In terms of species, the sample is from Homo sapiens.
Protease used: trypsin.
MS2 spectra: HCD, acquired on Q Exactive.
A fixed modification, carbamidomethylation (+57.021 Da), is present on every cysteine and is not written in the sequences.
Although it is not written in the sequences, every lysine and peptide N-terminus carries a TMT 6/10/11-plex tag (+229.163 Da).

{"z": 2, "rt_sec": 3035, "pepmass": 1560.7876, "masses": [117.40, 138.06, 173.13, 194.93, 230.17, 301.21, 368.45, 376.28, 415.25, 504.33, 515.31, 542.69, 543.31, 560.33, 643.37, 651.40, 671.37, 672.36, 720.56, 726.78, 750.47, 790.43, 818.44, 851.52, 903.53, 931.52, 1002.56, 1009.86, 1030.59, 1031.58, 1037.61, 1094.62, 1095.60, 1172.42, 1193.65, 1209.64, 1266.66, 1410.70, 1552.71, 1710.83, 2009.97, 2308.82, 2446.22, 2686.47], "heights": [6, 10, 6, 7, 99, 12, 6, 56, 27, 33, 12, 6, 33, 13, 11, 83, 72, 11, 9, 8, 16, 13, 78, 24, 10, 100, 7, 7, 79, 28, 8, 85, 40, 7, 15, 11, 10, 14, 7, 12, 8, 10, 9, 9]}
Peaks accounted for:
- 230.17: cleaved tag
- 301.21: b_1
- 376.28: y_1
- 415.25: b_2
- 504.33: y_2
- 515.31: a_3
- 543.31: b_3
- 643.37: a_4
- 651.40: y_3
- 671.37: b_4
- 750.47: y_4
- 790.43: a_5
- 818.44: b_5
- 851.52: y_5
- 903.53: a_6
- 931.52: b_6
- 1030.59: b_7
- 1037.61: y_6
- 1094.62: y_7
- 1193.65: b_8
- 1209.64: y_8
- 1266.66: y_9
- 1410.70: y_11
- 1710.83: b_12
Suggested sequence: ANQQFLVYCEIDGSGN(deam)GWTVFQK (98%)
Theoretical neutral mass: 3119.5428 Da | Matched intensity: 81% | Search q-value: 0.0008 | Protein's organism: Homo sapiens